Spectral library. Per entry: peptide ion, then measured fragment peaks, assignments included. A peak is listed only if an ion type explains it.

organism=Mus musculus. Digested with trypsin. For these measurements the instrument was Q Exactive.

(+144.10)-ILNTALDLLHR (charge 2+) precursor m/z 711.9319
110.071		0.33 [immonium H]
145.108		0.71 [cleaved tag]
158.092		0.12 [y(1)-NH3]
175.119		0.83 [y(1)]
230.198		0.30 [a(1)]
258.193		0.47 [b(1)]
295.151		0.17 [y(2)-NH3]
312.177		0.15 [y(2)]
371.277		0.16 [b(2)]
485.321		0.25 [b(3)]
538.346		0.86 [y(4)]
568.359		0.12 [b(4)-H2O]
586.368		0.11 [b(4)]
653.374		0.14 [y(5)]
657.405		0.13 [b(5)]
703.420		0.10 [precursor-NH3(2+)]
766.457		0.14 [y(6)]
837.494		0.26 [y(7)]
885.520		0.21 [b(7)]
938.541		0.34 [y(8)]
1035.561		0.16 [y(9)-NH3]
1052.584		0.62 [y(9)]
1148.644		0.20 [y(10)-NH3]
1165.668		1.00 [y(10)]
Match probability: 99%

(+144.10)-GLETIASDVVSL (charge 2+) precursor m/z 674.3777
102.055		0.06 [immonium E]
132.102		0.14 [y(1)]
145.108		0.05 [cleaved tag]
187.108		0.11 [internal VS]
201.124		0.06 [y(2)-H2O]
219.134		0.39 [y(2)]
315.215		0.06 [b(2)]
444.258		0.21 [b(3)]
527.295		0.25 [b(4)-H2O]
545.306		0.41 [b(4)]
630.396		0.06 [a(5)]
640.379		0.23 [b(5)-H2O]
658.390		0.38 [b(5)]
729.427		0.29 [b(6)]
798.446		0.06 [b(7)-H2O]
816.459		0.09 [b(7)]
913.475		0.14 [b(8)-H2O]
931.486		1.00 [b(8)]
1030.555		0.16 [b(9)]
Match probability: 99%